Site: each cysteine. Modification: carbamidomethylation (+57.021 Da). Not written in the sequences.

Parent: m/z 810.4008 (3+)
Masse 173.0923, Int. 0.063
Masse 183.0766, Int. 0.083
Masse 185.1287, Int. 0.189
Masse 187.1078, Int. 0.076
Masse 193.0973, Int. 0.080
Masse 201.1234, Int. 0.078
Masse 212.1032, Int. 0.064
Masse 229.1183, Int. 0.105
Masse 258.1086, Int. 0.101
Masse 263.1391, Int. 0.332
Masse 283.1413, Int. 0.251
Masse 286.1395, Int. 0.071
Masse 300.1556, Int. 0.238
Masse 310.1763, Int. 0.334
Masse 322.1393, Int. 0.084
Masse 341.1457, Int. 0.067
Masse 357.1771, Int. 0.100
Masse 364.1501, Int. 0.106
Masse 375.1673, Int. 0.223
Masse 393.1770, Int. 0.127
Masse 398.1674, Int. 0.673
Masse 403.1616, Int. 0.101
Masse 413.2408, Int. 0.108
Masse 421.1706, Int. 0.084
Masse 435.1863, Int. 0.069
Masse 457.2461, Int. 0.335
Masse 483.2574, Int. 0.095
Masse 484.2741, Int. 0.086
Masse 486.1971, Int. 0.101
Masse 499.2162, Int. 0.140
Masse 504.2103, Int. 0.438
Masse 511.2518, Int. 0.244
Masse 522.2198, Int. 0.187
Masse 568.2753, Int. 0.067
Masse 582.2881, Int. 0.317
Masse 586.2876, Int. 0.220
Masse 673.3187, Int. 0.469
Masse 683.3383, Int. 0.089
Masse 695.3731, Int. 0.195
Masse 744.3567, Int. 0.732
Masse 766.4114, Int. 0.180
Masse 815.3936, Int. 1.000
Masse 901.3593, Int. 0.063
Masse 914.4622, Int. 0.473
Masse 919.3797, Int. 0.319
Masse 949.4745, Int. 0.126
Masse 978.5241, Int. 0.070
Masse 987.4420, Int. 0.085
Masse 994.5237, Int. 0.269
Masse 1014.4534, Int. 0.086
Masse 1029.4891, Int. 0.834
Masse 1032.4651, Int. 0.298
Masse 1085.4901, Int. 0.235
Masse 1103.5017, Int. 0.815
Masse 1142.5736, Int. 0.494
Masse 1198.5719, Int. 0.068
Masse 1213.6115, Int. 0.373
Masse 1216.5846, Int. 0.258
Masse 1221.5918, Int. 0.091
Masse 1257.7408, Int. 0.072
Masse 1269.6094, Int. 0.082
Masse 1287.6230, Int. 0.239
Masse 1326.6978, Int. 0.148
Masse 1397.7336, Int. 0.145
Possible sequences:
1. EAGYTPGQDIALALDVAASEFYK - 99%
Mods: none
Theoretical neutral mass: 2428.1798 Da
Share of listed intensity explained: 83%
Protein: Enolase (eno2, A0ABY3Z4Z2)
Residues: 228-250
Ion assignments: y7 815.3936, y9 1029.4891, b11 1103.5017, y6 744.3567, int PGQD 398.1674, y10 1142.5736, y8 914.4622, y5 673.3187, b5-18 504.2103, y11 1213.6115, y3 457.2461, y2 310.1763, b9 919.3797, int PGQDIA 582.2881, b10 1032.4651, b12 1216.5846, int PGQ 283.1413, int PGQDI 511.2518, b13 1287.6230, int DIA 300.1556, b11-18 1085.4901, y4 586.2876, int IA 185.1287, b5 522.2198, y12 1326.6978, y13 1397.7336, a4 393.1770, int DIAL 413.2408, int SEF 364.1501, int DI 229.1183, b3 258.1086, b4-18 403.1616, int QDI 357.1771, b10-18 1014.4534, int GYT 322.1393, b4 421.1706, b2-18 183.0766, b13-18 1269.6094, int DI-28 201.1234, int DVA 286.1395, int ASEF 435.1863, b12-18 1198.5719, y4-18 568.2753, a2 173.0923

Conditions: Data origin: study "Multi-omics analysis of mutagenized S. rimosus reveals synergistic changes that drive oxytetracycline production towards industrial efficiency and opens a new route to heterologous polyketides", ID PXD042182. The sample was taken from Streptomyces rimosus subsp. rimosus. Conditions of this sample: material: cells. Digested with trypsin. The instrument in this experiment was Q Exactive HF. Fragments with a clear isotope pattern were recalculated as singly charged ions.